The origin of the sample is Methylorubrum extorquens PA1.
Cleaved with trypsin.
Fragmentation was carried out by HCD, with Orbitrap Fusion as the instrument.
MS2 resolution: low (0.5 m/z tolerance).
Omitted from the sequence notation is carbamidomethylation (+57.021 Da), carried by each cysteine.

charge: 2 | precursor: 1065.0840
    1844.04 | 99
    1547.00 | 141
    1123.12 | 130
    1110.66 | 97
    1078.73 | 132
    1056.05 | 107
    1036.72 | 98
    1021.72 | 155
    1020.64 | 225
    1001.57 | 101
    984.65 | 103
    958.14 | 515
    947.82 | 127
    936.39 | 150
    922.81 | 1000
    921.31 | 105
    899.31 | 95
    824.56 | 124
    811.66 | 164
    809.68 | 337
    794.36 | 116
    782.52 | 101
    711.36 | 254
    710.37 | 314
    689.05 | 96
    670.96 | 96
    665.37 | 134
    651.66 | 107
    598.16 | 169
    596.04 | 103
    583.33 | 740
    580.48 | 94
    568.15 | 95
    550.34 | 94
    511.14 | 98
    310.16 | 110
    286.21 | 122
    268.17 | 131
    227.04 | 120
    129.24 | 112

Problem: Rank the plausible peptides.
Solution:
1. TIAPEPTPNSTPVIKPPGNAK 99%

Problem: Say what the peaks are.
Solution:
b3-H2O 268.17
b3 286.21
y10²⁺ 511.14
y6 583.33
y12-H2O²⁺ 596.04
b7 710.37
y16²⁺ 809.68
y8 824.56
y18²⁺ 922.81
y19²⁺ 958.14
y10 1020.64
y10 13C 1021.72
p-H2O²⁺ 1056.05
b15 1547.00
y18 1844.04

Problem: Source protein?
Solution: Serine/threonine protein kinase (KEC54_05000, A0AAX3WHY4), residues 85 to 105 (other genes whose proteins hold it: 1).

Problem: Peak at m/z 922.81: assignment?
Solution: At m/z 922.81 the ion is y18²⁺, which denotes the last 18 residues (PEPTPNSTPVIKPPGNAK), charge 2+.

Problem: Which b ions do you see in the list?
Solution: b3, b7 and b15.

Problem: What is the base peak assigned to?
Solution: The signal at m/z 922.81 corresponds to y18²⁺, namely the last 18 residues (PEPTPNSTPVIKPPGNAK), charge 2+.